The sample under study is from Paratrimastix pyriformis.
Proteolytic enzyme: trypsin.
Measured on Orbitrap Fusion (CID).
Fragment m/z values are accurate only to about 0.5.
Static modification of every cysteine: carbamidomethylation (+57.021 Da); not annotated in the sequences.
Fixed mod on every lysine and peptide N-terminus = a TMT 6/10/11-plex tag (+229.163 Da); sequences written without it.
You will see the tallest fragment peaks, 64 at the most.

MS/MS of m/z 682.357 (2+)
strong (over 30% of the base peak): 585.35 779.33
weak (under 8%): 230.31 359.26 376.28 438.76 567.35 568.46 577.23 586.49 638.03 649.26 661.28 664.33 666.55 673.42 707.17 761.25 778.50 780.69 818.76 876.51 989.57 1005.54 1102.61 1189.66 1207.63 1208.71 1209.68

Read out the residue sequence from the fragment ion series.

With m/z 682.357 and charge 2+, the precursor has a neutral mass of 1362.699 Da.

Here is the b series, read from the N-terminus and starting from a proton (1.007):
b1 359.26: +358.25 = E with the terminal +229.16
b ion 664.33: +305.07 = unidentified residues
b ion 779.33: +115.00 = D
b ion 876.51: +97.18 = P
b ion 989.57: +113.06 = L/I
b ion 1102.61: +113.04 = L/I
b ion 1189.66: +87.05 = S
Going from the last b ion to the whole peptide (MH+ minus water): 156.04 = R

Reading, N- to C-terminus: E<gap 305.07>DPLLSR (unresolved stretches are given as masses). Each L may be isoleucine.

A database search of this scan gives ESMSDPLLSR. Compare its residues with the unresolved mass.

SMS weighs 305.105, for the gap of 305.07.
Calculated mass 1362.702 Da; observed 1362.699 Da.

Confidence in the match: 99%
Interpreted peaks: 359.26 (b1); 567.35 (y5-H2O); 585.35 (y5); 586.49 (y5 M+1); 664.33 (b4); 673.42 (p-H2O^2); 761.25 (b5-H2O); 779.33 (b5); 876.51 (b6); 989.57 (b7); 1005.54 (y9); 1102.61 (b8); 1189.66 (b9)